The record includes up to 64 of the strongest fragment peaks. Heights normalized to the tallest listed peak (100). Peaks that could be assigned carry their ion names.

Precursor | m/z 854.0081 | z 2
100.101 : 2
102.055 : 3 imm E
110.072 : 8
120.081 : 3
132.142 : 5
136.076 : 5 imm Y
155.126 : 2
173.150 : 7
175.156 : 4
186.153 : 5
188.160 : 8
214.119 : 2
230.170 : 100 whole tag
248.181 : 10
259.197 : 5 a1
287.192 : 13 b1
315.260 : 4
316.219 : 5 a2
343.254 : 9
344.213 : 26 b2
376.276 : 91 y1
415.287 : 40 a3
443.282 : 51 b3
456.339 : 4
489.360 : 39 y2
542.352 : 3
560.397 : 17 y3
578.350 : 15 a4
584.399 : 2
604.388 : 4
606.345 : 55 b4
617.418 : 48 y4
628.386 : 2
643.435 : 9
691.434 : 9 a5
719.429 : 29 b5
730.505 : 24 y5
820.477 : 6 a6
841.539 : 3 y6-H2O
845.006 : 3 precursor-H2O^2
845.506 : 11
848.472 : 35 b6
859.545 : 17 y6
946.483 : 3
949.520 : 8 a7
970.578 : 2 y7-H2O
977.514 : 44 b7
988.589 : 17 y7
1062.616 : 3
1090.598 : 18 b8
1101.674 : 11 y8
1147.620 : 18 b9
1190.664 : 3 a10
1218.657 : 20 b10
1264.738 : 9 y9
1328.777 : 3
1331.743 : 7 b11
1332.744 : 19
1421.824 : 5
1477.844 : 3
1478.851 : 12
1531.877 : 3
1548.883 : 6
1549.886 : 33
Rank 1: (tmt)-GGVYLEELGAIK(tmt)
Confidence: 99%
Modified residues: a TMT 6/10/11-plex tag on the N-terminus and a TMT 6/10/11-plex tag on K12
Calculated monoisotopic mass: 1706.0020 Da
Mass error: -0.2 ppm
Intensity explained: 80%
Bond coverage: 11 of 11
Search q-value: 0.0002

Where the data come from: The sample under study is from Staphylococcus aureus. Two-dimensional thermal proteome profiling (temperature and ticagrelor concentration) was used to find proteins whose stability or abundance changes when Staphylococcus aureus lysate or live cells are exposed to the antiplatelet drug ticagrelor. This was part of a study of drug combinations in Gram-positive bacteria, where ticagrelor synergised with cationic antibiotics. Sample conditions: tmt mix: ticagrelor doses and temperatures (2D thermal proteome profiling). The protease here was trypsin. The instrument used was Q Exactive.